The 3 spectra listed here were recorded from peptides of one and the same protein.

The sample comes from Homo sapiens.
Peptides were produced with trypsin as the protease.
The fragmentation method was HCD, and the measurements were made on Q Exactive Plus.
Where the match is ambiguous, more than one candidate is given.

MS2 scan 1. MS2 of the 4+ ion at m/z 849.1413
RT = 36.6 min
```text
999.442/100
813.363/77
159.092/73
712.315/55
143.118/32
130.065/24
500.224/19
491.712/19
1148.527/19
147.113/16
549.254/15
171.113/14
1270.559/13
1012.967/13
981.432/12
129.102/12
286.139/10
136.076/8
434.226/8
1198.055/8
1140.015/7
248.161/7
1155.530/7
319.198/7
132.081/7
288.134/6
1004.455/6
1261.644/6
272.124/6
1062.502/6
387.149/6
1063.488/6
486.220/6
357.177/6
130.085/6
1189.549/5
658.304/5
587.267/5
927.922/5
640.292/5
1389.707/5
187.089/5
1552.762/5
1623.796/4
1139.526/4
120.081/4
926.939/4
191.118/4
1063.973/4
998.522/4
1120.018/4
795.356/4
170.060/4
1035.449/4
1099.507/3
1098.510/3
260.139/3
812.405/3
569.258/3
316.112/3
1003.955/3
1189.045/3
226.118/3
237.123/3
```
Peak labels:
999.442: y8
813.363: y7
159.092: immonium W
712.315: y6
143.118: a2
500.224: y8^2
491.712: y8-NH3^2
1148.527: b22^2
147.113: y1
549.254: y5
171.113: b2
1270.559: y11
1012.967: b19^2
981.432: y8-H2O
129.102: y1-H2O
286.139: b3
136.076: immonium Y
434.226: y4
1198.055: b23^2
1140.015: b22-NH3^2
248.161: y2
1155.530: y10
319.198: y3
288.134: int. WT
1004.455: b19-NH3^2
1261.644: b12
272.124: int. N[Deamidated]GV
1062.502: b20^2
387.149: int. DN[Deamidated]GV
486.220: b5
357.177: b4
130.085: y1-NH3
1189.549: b23-NH3^2
658.304: b7
587.267: b6
640.292: b7-H2O
1389.707: b13
1552.762: b14
1623.796: b15
1139.526: b22-H2O^2
120.081: immonium F
926.939: b17^2
1120.018: b21^2
795.356: y7-H2O
1099.507: y9 isotope
1098.510: y9
260.139: int. WT-CO
812.405: b15^2
569.258: b6-H2O
316.112: int. DAE
1003.955: b19-H2O^2
1189.045: b23-H2O^2
Possible sequences:
1) AVDAETAEKAFKQYANDN[Deamidated]GVDGVWTYDDATK [0.95]

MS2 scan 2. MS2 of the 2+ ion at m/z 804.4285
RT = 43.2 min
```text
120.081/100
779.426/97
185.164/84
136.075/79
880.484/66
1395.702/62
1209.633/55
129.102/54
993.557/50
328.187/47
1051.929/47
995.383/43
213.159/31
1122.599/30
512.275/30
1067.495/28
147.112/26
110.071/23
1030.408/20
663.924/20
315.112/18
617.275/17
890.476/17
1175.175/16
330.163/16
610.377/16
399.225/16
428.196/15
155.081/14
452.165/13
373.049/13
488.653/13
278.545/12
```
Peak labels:
779.426: y7
185.164: a2
136.075: immonium Y
880.484: y8
1395.702: y13
1209.633: y11
129.102: y1-H2O
993.557: y9
328.187: b3
213.159: b2
1122.599: y10
512.275: y4
147.112: y1
330.163: int. SEL
399.225: b4
Possible sequences:
1) VIDASELTPAVTTYK [0.99]

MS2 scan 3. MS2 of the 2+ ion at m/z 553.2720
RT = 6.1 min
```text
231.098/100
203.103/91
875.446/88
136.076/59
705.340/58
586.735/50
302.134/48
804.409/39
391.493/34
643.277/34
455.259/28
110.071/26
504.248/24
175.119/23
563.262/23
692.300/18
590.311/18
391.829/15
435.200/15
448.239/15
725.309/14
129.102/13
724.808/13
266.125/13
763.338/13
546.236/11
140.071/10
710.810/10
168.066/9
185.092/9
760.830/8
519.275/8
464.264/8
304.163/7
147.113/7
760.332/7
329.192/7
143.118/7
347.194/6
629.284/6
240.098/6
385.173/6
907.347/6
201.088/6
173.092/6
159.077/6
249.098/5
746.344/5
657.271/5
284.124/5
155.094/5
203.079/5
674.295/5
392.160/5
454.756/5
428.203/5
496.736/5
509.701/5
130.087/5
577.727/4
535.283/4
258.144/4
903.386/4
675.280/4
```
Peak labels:
231.098: b2
203.103: a2
875.446: y9
705.340: y7
302.134: b3
804.409: y8
590.311: y6
448.239: y4
129.102: y1-H2O
519.275: y5
147.113: y1
347.194: y3
201.088: int. EA
173.092: int. AT
284.124: b3-H2O
130.087: y1-NH3
258.144: y2-H2O
Possible sequences:
1) TEAVDAATAEK [0.99]

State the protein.
Immunoglobulin G-binding protein G (spg, P06654, Streptococcus sp.).

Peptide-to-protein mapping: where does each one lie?
TEAVDAATAEK (244-254), VIDASELTPAVTTYK (286-300), AVDAETAEKAFKQYANDNGVDGVWTYDDATK (316-346).

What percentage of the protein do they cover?
In residues: 57 of 448, or 13%.